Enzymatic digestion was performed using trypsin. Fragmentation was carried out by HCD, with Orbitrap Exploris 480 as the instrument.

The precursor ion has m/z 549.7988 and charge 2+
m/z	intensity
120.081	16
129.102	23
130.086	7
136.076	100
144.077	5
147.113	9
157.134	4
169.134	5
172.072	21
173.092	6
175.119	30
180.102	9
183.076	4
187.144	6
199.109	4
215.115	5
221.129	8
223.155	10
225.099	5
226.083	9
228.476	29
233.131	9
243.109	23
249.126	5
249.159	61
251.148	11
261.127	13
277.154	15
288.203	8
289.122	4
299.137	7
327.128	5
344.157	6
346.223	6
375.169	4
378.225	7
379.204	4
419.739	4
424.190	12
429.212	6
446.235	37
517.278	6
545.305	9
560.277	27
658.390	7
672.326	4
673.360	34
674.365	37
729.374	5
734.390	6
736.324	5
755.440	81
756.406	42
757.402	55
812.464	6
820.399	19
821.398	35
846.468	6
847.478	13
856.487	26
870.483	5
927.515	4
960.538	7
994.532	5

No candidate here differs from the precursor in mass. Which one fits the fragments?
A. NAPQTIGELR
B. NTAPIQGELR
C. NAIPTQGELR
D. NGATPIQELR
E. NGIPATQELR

NGATPIQELR, option D.

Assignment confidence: 99%
Assignments:
mz,ion
144.077,a2
172.072,b2
175.119,y1
215.115,a3
225.099,b3-H2O
226.083,b3-NH3
243.109,b3
288.203,y2
327.128,b4-NH3
344.157,b4
378.225,y6++
419.739,y7-H2O++
545.305,y4
658.390,y5
755.440,y6
856.487,y7
Likely co-fragmented peptide: YIM[Oxidation]LNPSSR [z=2] - b2 277.154, b3 424.190, y4 446.235, y5 560.277, y6 673.360, y7 820.399